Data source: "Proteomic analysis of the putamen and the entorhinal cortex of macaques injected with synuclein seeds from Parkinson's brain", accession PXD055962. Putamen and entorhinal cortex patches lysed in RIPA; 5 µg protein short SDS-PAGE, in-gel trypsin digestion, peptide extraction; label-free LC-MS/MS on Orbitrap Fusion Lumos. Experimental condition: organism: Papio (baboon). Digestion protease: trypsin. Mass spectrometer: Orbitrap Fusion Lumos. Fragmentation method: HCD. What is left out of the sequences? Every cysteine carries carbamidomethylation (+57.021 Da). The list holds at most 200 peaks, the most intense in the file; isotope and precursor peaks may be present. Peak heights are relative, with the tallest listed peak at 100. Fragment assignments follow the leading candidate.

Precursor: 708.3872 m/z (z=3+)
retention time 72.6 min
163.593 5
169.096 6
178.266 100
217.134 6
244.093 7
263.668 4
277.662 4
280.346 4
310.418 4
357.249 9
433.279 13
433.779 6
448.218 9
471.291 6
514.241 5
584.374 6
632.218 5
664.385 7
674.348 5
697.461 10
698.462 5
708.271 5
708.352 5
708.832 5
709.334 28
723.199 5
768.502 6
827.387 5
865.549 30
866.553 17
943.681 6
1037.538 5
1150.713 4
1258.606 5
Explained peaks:
a2	217.134
y3	357.249
y8(2+)	433.279
y8(2+) 13C	433.779
y4	471.291
y5	584.374
b6	674.348
y6	697.461
y6 13C	698.462
y7	768.502
y8	865.549
y8 13C	866.553
b11	1258.606
Peptide call: FPTLTNINENNPALLNPIK - 0.90
Formula: C96H155N25O29 | Precursor mass error: -1.2 ppm | Bond coverage: 7 of 18 | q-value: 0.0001 | Measured neutral mass: 2122.140 Da | Order not shown by the fragments: F1-N6, I7-N11, P17-K19